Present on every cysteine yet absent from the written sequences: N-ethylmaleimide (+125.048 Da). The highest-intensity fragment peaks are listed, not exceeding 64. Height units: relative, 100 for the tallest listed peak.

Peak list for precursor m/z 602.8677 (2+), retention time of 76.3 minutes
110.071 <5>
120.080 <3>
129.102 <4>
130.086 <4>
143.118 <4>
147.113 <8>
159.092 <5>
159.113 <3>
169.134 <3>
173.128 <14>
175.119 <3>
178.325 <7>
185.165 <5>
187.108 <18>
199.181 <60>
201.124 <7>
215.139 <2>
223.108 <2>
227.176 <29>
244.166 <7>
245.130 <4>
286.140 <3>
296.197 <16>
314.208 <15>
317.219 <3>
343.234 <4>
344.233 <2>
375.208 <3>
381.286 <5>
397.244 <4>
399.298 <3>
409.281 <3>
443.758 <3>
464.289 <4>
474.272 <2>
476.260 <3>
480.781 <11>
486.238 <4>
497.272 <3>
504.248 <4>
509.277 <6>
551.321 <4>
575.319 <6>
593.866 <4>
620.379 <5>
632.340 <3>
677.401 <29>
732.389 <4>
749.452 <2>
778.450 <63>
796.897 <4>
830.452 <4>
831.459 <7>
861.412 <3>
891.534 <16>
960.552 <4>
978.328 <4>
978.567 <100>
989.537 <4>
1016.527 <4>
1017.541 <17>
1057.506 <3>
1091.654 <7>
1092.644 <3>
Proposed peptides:
- LLSITGGVFAVK [0.99]
Modified residues: none; Neutral mass: 1203.721 Da; Residues whose order the peaks leave open: G7-V8, A10-V11
Peak labels:
* 978.567 = y10
* 778.450 = y8
* 199.181 = a2
* 227.176 = b2
* 677.401 = y7
* 891.534 = y9
* 296.197 = b3-H2O
* 314.208 = b3
* 173.128 = int. LS-CO
* 480.781 = y10-H2O(2+)
* 147.113 = y1
* 1091.654 = y11
* 201.124 = int. LS
* 620.379 = y6
* 960.552 = y10-H2O
* 593.866 = prec-H2O(2+)
* 130.086 = y1-NH3
* 464.289 = y4
* 129.102 = y1-H2O
* 409.281 = b4-H2O
* 120.080 = immonium F
* 317.219 = y3
* 215.139 = int. IT

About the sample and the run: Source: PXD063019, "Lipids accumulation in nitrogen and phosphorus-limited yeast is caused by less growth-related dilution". The study's record names Yarrowia lipolytica and Rhodotorula toruloides. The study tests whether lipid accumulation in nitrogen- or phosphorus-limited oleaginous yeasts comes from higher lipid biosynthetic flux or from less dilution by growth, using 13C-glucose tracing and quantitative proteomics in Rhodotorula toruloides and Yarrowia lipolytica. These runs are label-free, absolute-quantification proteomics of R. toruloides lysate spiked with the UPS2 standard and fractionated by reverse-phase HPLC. Recorded for this sample: strain: IFO0880; material: cells; method: label-free data-dependent acquisition, Orbitrap Fusion Lumos. Proteolytic enzyme: trypsin. Acquired with HCD fragmentation.